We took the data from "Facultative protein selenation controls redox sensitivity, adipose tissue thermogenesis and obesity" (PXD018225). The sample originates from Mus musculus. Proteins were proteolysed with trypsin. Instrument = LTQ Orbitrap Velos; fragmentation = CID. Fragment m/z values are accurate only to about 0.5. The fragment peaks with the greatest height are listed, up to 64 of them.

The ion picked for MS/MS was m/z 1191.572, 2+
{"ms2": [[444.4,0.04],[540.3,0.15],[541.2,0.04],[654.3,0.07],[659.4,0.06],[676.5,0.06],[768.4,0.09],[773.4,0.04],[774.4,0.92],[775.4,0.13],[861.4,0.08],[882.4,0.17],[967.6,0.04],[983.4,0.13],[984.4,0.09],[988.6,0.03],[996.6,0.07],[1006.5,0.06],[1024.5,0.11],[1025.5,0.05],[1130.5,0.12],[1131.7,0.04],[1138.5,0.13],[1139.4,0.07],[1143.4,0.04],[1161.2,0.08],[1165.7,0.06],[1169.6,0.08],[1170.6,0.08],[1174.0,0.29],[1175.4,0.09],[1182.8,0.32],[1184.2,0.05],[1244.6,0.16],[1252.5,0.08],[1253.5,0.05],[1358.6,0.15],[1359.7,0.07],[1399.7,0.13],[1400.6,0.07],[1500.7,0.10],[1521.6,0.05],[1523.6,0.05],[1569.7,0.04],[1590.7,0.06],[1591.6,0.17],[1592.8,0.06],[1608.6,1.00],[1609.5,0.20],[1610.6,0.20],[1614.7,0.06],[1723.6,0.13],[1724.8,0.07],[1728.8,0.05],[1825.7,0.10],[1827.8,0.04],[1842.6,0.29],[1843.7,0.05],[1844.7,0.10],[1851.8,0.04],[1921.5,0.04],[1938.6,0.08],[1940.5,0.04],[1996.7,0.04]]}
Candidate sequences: {"[TMT6plex]-LTSQDSYNNFTNNNPGNPR": "confident, 99%"}
Mods: a TMT 6/10/11-plex tag on the N-terminus
Elemental formula: C97[13C]4H153N30[15N]O36
Monoisotopic mass: 2381.1199 Da
Matched intensity: 74%
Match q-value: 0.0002
Residues whose order the peaks leave open: L1-T2, P15-R19
Peak labels:
  444.4 b2
  540.3 y5
  541.2 y5 M+1
  654.3 y6
  659.4 b4
  768.4 y7
  774.4 b5
  775.4 b5 M+1
  861.4 b6
  882.4 y8
  983.4 y9
  984.4 y9 M+1
  996.6 a7
  1006.5 b7-H2O
  1024.5 b7
  1025.5 b7 M+1
  1130.5 y10
  1131.7 y10 M+1
  1138.5 b8
  1139.4 b8 M+1
  1182.8 p-H2O^2+
  1244.6 y11
  1252.5 b9
  1253.5 b9 M+1
  1358.6 y12
  1359.7 y12 M+1
  1399.7 b10
  1400.6 b10 M+1
  1500.7 b11
  1521.6 y13
  1590.7 y14-H2O
  1591.6 y14-NH3
  1592.8 y14-NH3 M+1
  1608.6 y14
  1609.5 y14 M+1
  1614.7 b12
  1723.6 y15
  1724.8 y15 M+1
  1728.8 b13
  1851.8 y16